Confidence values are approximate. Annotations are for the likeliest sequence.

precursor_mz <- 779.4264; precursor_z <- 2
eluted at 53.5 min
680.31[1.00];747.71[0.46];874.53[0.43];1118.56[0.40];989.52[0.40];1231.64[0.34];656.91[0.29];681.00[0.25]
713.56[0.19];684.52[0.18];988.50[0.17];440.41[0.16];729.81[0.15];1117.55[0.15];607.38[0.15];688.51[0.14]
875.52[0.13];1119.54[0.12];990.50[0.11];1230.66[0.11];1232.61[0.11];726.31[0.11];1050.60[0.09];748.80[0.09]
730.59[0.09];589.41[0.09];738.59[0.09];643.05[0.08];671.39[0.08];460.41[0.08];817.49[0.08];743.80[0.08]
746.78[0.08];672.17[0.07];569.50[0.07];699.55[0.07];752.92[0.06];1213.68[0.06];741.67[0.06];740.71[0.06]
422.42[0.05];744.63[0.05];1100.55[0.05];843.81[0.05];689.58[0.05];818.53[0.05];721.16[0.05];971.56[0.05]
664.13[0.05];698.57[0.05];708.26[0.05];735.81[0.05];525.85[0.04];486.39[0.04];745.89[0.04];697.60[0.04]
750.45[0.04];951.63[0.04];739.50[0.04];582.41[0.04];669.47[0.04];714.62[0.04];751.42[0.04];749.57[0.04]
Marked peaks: 460.41 = y4, 589.41 = y5, 688.51 = y6, 817.49 = y7, 874.53 = y8, 989.52 = y9, 1118.56 = y10, 1231.64 = y11, 680.31 = y12(2+), 440.41 = b4, 569.50 = b5, 684.52 = b6, 656.91 = b12(2+), 971.56 = y9-H2O, 1100.55 = y10-H2O, 1213.68 = y11-H2O, 607.38 = y11-H2O(2+), 422.42 = b4-H2O, 951.63 = b9-H2O, 671.39 = y6-NH3 or y12-H2O(2+), 689.58 = y6 13C, 818.53 = y7 13C, 875.52 = y8 13C, 990.50 = y9 13C, 1119.54 = y10 13C, 1232.61 = y11 13C
Rank 1: VVKLEN(deam)GEVETIAR
Est. probability: 0.98
Alternatives: n/a
PTMs: deamidation on N6; Precursor mass error: -1.8 ppm; Backbone bonds with an ion: 10 of 13; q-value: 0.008; From protein: Adipocyte plasma membrane-associated protein (APMAP, Q3T0E5); Location: 120-133; Residues whose order the peaks leave open: T11-I12, A13-R14

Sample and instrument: This sample is of Bos taurus origin. Conditions of this sample: material: follicular fluid extracellular vesicles; setting: small antral follicles 3-6 mm; extract: SDS-PAGE 10 bands, in-gel trypsin digest. The peptides come from proteins digested with trypsin. Recorded on LTQ Orbitrap Velos. Fragment masses are of low resolution, good to about 0.5 m/z.